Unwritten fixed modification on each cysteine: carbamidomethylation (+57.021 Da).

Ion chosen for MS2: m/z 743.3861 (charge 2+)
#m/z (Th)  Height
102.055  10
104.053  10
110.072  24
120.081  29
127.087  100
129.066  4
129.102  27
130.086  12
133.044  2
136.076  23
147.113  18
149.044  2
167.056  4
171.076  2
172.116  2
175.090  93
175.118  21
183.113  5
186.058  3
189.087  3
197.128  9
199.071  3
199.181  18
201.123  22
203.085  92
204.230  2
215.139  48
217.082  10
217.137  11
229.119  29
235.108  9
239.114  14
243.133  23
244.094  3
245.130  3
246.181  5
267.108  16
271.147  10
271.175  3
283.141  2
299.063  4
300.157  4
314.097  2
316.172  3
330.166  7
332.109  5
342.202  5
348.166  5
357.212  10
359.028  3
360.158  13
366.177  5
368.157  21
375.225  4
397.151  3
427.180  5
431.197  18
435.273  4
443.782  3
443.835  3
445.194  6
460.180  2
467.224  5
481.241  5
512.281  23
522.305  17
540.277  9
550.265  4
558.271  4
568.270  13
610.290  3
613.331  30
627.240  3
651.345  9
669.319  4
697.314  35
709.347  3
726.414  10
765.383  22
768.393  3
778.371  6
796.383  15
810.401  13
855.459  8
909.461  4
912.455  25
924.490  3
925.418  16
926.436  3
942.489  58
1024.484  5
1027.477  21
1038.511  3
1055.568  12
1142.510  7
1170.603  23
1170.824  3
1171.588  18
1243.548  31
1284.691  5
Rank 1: AMIDISEITHEVK - 99%
Error: +2.1 ppm; Explained intensity: 42%; Bonds covered: 11 of 12; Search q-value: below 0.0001; Precursor neutral mass: 1484.758 Da; Order not fixed by the main ion series: A1-M2
Explained peaks: 102.06 immonium E, 104.05 immonium M, 110.07 immonium H, 129.10 y1-H2O, 130.09 y1-NH3, 147.11 y1, 175.09 a2, 203.09 b2, 246.18 y2, 316.17 b3, 330.17 internal-ISE, 342.20 internal-IDI, 348.17 internal-HEV-H2O, 357.21 y3-H2O, 360.16 internal-MID, 366.18 internal-HEV, 368.16 internal-THE, 375.23 y3, 431.20 b4, 445.19 internal-DISE, 467.22 internal-THEV, 481.24 internal-EITH, 512.28 y4, 613.33 y5, 726.41 y6, 855.46 y7, 924.49 y8-H2O, 942.49 y8, 1055.57 y9, 1170.60 y10
Probably co-isolated: LETDDFNESFIR (2+), giving 175.12 y1, 243.13 b2, 435.27 y3, 522.31 y4, 651.35 y5, 912.46 y7, 1142.51 y9

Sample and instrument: Cell pellets lysed in SDS/DTT with heating and sonication, FASP digestion with trypsin, desalted; nanoLC on a 50 cm C18 column with a 90 min gradient; Q Exactive data-dependent top-10 HCD. Sample details: material: cell pellet. The sample was digested using trypsin. Instrument = Q Exactive.